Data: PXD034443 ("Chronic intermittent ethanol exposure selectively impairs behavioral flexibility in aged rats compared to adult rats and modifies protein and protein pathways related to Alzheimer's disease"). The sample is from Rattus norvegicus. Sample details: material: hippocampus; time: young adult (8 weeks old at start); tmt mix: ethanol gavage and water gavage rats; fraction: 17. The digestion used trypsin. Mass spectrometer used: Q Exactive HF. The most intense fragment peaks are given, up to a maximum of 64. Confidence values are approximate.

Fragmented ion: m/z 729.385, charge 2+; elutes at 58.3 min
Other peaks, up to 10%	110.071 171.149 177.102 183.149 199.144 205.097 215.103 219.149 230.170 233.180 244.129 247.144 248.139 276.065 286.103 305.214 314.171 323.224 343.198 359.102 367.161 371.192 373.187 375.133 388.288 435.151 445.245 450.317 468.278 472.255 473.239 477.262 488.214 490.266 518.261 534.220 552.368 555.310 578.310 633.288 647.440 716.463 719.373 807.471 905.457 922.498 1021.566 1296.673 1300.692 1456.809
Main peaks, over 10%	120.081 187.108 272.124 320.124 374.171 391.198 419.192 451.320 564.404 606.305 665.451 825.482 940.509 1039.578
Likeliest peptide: FGDVVDC[Carbamidomethyl]TLK[TMTpro] - 99%
Molecular formula: C58[13C]7H105N13[15N]2O20S | Calculated mass: 1456.7557 Da | Cleavages seen: 8 of 9 | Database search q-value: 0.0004 | Order taken from the database: F1-G2
Fragment matches:
ion	m/z
y1 +K[TMTpro]	451.320
y2 +L	564.404
y3 +T	665.451
y4 +C[Carbamidomethyl]	825.482
y5 +D	940.509
y6 +V	1039.578
b2 +FG	205.097
b3 +D	320.124
b4 +V	419.192
b5 +V	518.261
b6 +D	633.288
y3-H2O	647.440
y4-H2O	807.471
y5-H2O	922.498
y6-H2O	1021.566
a2	177.102
a4	391.198
a5	490.266
int VV-CO	171.149
int DV-CO	187.108
int VV	199.144
int DV	215.103
int GDV	272.124
int DC[Carbamidomethyl]	276.065
int DVV	314.171
int GDVV	371.192
int VDC[Carbamidomethyl]	375.133
imm(F)	120.081
tag ion	305.214